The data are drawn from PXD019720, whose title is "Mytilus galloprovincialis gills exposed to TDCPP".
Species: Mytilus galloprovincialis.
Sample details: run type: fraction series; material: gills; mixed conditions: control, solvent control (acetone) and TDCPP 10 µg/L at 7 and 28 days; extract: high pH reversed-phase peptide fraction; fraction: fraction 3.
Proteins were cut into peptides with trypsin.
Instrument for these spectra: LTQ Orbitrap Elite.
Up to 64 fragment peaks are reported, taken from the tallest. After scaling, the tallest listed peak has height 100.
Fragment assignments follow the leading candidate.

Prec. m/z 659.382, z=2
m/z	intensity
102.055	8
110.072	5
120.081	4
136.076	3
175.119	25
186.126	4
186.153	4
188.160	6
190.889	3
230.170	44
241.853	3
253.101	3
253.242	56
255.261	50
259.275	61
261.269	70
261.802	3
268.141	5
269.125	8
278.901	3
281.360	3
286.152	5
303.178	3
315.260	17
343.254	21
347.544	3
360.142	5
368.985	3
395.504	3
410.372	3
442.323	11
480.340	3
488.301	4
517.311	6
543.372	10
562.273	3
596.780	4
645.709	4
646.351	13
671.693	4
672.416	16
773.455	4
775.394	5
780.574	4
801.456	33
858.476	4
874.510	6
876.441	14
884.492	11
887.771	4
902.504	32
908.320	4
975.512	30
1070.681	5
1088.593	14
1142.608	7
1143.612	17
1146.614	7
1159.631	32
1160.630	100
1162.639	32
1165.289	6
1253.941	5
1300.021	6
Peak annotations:
230.170: whole tag
801.456: b5+
902.504: b6+
975.512: y8+
175.119: y1+
343.254: b1+
315.260: a1+
672.416: b4+
876.441: y7+
646.351: y5+
884.492: b6-H2O+
442.323: b2+
543.372: b3+
102.055: imm(E)
517.311: y4+
874.510: a6+
775.394: y6+
360.142: int(TEE)
286.152: y2-NH3+
303.178: y2+
Top candidate: (+229.16)-LVTEETLQR - confident
Mods: a TMT 6/10/11-plex tag on the N-terminus | Formula: C54[13C]4H101N14[15N]O19 | Share of listed intensity explained: 35% | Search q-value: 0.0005 | Source protein: BTB domain-containing protein (MGAL_10B010197, A0A8B6E325) | Taxon: Mytilus galloprovincialis | Neutral mass: 1316.749 Da